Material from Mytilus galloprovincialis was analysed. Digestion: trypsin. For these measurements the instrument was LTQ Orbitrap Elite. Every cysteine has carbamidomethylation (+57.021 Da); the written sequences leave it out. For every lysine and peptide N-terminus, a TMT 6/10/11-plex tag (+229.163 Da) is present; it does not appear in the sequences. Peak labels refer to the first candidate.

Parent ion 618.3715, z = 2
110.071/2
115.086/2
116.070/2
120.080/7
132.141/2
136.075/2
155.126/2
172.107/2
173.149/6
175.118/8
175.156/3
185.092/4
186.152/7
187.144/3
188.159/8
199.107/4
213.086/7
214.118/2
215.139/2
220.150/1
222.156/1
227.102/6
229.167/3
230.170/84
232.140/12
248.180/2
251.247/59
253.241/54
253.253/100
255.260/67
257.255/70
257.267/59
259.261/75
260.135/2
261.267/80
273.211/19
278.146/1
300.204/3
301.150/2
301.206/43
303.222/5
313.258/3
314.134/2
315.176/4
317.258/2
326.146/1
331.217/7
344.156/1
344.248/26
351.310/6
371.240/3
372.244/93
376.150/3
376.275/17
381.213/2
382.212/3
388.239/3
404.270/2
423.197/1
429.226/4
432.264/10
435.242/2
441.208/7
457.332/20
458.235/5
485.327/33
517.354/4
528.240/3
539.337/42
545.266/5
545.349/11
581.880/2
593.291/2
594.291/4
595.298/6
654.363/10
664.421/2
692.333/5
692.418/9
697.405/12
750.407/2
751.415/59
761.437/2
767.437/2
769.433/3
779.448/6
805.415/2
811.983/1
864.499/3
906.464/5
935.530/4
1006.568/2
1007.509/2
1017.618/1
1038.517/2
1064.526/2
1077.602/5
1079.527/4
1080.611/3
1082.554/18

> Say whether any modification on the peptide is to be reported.
The answer is no.

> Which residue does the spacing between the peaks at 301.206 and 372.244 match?
The separation is 71.038, consistent with alanine (A) at residue mass 71.037.

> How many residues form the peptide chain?
7 residues long.

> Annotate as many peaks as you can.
[(376.275, "y1+ +K"), (539.337, "y2+ +Y"), (654.363, "y3+ +D"), (751.415, "y4+ +P"), (864.499, "y5+ +I"), (935.530, "y6+ +A"), (301.206, "b1+ +A"), (372.244, "b2+ +A"), (485.327, "b3+ +I"), (697.405, "b5+ +PD"), (273.211, "a1+"), (344.248, "a2+"), (457.332, "a3+"), (376.150, "PDY internal"), (136.075, "Imm-Y"), (230.170, "cleaved tag")]

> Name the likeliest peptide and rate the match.
AAIPDYK (prob. 0.99)
Looks chimeric with: TTIFSPEGR, 2+, precursor 618.84. Ions: y1+ 175.118, y2+ 232.140, b2+ 432.264, y4+ 458.235, y5+ 545.266, b3+ 545.349, y6+ 692.333, b4+ 692.418, b5+ 779.448, y7+ 805.415, y8+ 906.464